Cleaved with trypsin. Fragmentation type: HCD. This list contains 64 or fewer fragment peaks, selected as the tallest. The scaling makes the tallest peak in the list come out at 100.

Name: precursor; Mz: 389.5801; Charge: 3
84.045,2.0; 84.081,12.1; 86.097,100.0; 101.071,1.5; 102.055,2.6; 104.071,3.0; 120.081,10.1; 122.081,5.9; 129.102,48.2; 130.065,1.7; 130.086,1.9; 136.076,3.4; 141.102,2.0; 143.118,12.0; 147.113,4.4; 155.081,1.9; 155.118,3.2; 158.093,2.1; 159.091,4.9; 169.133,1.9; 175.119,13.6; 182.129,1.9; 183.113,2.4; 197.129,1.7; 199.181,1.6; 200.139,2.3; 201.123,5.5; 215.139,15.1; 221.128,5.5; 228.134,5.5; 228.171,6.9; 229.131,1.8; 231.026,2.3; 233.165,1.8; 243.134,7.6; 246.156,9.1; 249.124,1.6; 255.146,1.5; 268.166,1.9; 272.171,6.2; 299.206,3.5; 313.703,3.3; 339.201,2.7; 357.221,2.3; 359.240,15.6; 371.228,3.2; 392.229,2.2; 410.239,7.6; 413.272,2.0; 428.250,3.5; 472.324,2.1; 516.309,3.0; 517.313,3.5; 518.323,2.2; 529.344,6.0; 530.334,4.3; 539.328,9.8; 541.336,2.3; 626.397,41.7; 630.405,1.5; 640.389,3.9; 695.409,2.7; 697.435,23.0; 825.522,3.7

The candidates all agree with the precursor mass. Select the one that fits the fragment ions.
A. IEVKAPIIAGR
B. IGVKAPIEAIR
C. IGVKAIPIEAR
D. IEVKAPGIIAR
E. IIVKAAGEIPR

Option D.

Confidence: secure
Assigned peaks:
m/z 175.119: y1 +R
m/z 246.156: y2 +A
m/z 359.240: y3 +I
m/z 472.324: y4 +I
m/z 529.344: y5 +G
m/z 626.397: y6 +P
m/z 313.703: y6++
m/z 697.435: y7 +A
m/z 825.522: y8 +K
m/z 413.272: y8++
m/z 243.134: b2 +IE
m/z 541.336: b5 +VKA
m/z 695.409: b7 +PG
m/z 158.093: y1-NH3
m/z 229.131: y2-NH3
m/z 518.323: y10-H2O++
m/z 339.201: b7-H2O++
m/z 215.139: a2
m/z 155.081: int. PG
m/z 200.139: int. KA
m/z 228.171: int. VK
m/z 268.166: int. PGI
m/z 299.206: int. VKA
m/z 428.250: int. EVKA
m/z 84.045: imm E-H2O
m/z 84.081: imm K-NH3
m/z 86.097: imm L/I
m/z 102.055: imm E